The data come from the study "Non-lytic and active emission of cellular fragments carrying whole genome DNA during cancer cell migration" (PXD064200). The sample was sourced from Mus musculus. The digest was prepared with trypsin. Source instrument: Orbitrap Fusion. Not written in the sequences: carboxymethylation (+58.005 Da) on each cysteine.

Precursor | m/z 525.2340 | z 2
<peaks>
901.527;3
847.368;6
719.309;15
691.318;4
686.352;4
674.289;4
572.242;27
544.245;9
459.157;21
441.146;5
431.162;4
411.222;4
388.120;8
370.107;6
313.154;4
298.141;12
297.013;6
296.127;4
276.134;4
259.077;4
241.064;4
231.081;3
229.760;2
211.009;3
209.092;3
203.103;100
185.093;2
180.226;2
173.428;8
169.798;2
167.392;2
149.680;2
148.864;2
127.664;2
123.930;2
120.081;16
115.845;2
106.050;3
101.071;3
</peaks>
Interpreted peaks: {"101.071": "imm Q", "106.050": "y1", "120.081": "imm F", "185.093": "y2-H2O", "203.103": "y2", "231.081": "a2", "241.064": "b2-H2O", "259.077": "b2", "276.134": "internal FQ", "298.141": "internal PEA", "313.154": "y3-H2O", "370.107": "b3-H2O", "388.120": "b3", "411.222": "internal PEAL", "431.162": "a4", "441.146": "b4-H2O", "459.157": "b4", "544.245": "a5", "572.242": "b5", "686.352": "internal PEALFQ", "691.318": "a6", "719.309": "b6", "847.368": "b7"}
Peptide matches:
1. CPEALFQPS: possible, 50%
2. CPEAIFQPS: possible, 50%
The I/L forms fit the peaks equally well.
Neutral mass: 1048.453 Da